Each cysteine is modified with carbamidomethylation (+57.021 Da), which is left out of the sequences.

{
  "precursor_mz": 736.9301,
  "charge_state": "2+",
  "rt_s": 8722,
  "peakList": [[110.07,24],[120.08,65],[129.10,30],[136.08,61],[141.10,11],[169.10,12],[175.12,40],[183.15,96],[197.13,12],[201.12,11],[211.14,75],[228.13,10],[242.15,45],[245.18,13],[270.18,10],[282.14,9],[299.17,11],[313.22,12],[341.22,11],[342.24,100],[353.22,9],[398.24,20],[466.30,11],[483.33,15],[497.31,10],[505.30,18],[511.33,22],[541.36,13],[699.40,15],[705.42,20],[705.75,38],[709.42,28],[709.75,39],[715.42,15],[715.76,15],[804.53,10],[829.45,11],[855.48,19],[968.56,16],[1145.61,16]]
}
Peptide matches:
#1 GALVGLVMGGLYPIL (0.99)
Calculated mass: 1471.8473 Da
Mass error: -1.1 ppm
Matched intensity: 37%
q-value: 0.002
Source protein: Transmembrane protein 126A (Tmem126a, Q9D8Y1)
Position in protein: 107-121
Organism: Mus musculus
Stretches of unproven order: G1-L3, V7-G10
Peak assignments:
| m/z | ion |
|---|---|
| 245.18 | y2+ |
| 342.24 | y3+ |
| 505.30 | y4+ |
| 242.15 | b3+ |
| 341.22 | b4+ |
| 398.24 | b5+ |
| 511.33 | b6+ |
| 855.48 | b10+ |
| 968.56 | b11+ |
| 313.22 | a4+ |
| 483.33 | a6+ |
| 228.13 | internal-GGL |
| 270.18 | internal-LVG |
| 136.08 | imm Y |

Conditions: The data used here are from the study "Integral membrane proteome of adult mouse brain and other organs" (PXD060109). The sample analysed here came from Mus musculus. Recorded for this sample: genotype: wild type; material: spleen; extract: integral membrane fraction (carbonate-extracted); time: adult. Proteins were digested with trypsin.